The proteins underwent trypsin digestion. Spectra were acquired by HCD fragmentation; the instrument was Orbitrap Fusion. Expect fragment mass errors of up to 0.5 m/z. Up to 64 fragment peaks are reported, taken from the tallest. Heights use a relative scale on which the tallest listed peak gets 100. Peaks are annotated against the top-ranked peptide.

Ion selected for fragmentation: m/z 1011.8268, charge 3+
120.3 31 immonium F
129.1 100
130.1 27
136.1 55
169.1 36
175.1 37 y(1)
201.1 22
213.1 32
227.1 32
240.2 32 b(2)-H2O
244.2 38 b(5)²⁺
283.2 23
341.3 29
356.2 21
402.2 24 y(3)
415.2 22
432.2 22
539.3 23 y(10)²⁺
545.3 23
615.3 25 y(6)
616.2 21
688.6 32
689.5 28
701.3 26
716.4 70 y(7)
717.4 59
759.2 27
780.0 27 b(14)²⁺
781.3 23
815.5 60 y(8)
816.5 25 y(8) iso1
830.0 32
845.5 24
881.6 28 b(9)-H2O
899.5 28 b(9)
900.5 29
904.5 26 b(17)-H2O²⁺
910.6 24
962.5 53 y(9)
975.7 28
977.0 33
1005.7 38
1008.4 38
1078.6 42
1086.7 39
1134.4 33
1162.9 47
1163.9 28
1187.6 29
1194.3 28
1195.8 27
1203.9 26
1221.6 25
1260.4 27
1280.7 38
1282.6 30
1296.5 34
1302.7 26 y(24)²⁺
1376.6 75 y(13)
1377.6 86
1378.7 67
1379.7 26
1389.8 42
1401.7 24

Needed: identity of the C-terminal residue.
R, arginine.

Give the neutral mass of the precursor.
Computed: 3032.459 Da. Method: (m/z − 1.00728) × 3.

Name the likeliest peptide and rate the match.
{"EKGDGAELVWDKDDVPAMDFVTAAANLR": "firm"}

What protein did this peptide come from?
SUMO-activating enzyme subunit 2-A (uba2-a, Q642Q1), residues 333 to 360 (shared; other genes: 1).

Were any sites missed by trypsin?
The missed-cleavage count is 2, with no cut after K2 and K12.

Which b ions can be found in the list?
b5, b9 and b14.

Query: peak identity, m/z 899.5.
That peak, m/z 899.5, is b(9): the first 9 residues (EKGDGAELV), charge 1+.